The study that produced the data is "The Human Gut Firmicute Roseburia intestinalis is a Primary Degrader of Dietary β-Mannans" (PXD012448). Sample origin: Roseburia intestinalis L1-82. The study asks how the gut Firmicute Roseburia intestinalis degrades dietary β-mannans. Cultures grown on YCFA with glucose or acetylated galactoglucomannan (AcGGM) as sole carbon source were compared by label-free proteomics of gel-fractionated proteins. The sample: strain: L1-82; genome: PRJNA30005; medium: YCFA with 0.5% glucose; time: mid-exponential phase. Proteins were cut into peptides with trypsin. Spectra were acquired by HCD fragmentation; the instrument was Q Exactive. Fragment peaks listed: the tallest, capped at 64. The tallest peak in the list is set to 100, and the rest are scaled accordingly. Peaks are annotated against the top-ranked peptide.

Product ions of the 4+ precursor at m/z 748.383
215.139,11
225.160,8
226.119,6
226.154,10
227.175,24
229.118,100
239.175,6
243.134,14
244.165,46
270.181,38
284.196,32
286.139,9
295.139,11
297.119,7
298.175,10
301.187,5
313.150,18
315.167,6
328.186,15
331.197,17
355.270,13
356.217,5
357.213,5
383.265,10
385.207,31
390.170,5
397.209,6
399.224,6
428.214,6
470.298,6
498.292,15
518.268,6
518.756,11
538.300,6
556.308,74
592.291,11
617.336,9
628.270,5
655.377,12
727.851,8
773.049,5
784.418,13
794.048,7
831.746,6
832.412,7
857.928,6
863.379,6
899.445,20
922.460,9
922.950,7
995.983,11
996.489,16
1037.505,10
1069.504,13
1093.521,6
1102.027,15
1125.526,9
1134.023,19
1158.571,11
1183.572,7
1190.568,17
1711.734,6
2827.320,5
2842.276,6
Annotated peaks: 244.17: y2; 331.20: y3; 556.31: y6; 655.38: y7; 784.42: y8; 899.45: y9; 518.76: y10^2; 1183.57: y11; 592.29: y11^2; 727.85: y13^2; 857.93: y15^2; 995.98: y17^2; 1069.50: y18^2; 1134.02: y19^2; 1190.57: y20^2; 794.05: y20^3; 831.75: y21^3; 229.12: b2; 328.19: b3; 385.21: b4; 498.29: b5; 226.15: y2-H2O; 538.30: y6-H2O; 1037.51: y18-CH4SO^2; 1102.03: y19-CH4SO^2; 1158.57: y20-CH4SO^2; 357.21: a4; 470.30: a5; 215.14: IE-CO internal; 226.12: PGA internal; 227.18: LI internal; 243.13: IE internal; 270.18: IVG internal; 284.20: GLI internal; 313.15: PGAS internal; 356.22: IIE internal; 383.27: IVGL internal; 390.17: IEM[Oxidation] internal; 996.49: y17^2 M+1
Best hit: DIVGLIIEM[Oxidation]FEFIRDFHDEVPGASPK
P(correct): 99%
Modified residues: oxidation on M9; Calculated monoisotopic mass: 2989.4895 Da; Matched intensity: 80%; Bonds covered: 18 of 25; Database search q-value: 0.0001; Taxon: Roseburia intestinalis